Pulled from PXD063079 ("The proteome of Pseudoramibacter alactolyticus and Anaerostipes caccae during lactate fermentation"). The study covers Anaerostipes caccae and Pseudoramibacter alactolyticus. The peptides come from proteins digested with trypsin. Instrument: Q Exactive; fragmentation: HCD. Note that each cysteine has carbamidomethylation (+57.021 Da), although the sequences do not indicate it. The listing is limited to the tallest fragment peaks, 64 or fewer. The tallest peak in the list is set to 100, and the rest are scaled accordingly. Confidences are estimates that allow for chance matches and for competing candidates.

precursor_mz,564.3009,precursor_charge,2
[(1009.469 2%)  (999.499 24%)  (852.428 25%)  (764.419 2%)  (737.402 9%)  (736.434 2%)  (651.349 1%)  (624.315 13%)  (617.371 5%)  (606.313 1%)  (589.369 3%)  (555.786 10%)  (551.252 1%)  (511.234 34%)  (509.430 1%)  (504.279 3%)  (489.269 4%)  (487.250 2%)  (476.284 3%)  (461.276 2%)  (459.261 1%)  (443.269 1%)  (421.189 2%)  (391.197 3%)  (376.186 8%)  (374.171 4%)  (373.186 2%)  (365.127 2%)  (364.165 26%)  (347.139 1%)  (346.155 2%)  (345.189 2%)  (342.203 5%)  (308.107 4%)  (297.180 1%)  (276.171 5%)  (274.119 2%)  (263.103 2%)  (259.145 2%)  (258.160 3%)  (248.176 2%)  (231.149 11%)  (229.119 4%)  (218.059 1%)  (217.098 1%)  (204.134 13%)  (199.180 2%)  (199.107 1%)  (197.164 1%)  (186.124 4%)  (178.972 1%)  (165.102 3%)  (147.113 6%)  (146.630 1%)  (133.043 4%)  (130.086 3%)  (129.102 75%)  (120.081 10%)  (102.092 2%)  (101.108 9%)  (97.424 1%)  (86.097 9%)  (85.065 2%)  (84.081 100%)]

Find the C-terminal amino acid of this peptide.
The residue is lysine (K).

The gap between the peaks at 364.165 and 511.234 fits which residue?
The residue matching the gap of 147.069 is phenylalanine (F), residue mass 147.068.

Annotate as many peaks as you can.
84.08 immonium K-NH3; 86.10 immonium L/I; 101.11 a1; 120.08 immonium F; 129.10 y1-H2O; 130.09 y1-NH3; 133.04 immonium C(cam); 147.11 y1; 186.12 y2-H2O; 204.13 y2; 218.06 int CG; 229.12 int DL; 248.18 a2; 258.16 b2-H2O; 259.15 b2-NH3; 263.10 int FD; 276.17 b2; 308.11 int FC; 342.20 int DLI; 346.16 y3-H2O; 347.14 y3-NH3; 364.17 y3; 365.13 int FCG; 373.19 b3-H2O; 374.17 b3-NH3; 376.19 int FDL; 391.20 b3; 421.19 int IFC; 476.28 a4; 487.25 b4-NH3; 489.27 int FDLI; 504.28 b4; 511.23 y4; 555.79 precursor-NH3++; 589.37 a5; 617.37 b5; 624.32 y5; 737.40 y6; 852.43 y7; 999.50 y8

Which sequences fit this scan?
KFDLIFCGK
Conf.: confident

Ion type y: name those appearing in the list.
y1, y2, y3, y4, y5, y6, y7 and y8.

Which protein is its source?
Electron transfer flavoprotein small subunit (etfB, B0MCQ5, Anaerostipes caccae), residues 115 to 123.

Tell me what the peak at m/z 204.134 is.
The signal at m/z 204.134 corresponds to y2, namely the last 2 residues (GK), charge 1+.

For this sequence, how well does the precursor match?
Since the calculated m/z is 564.2995, the error works out to +2.4 ppm.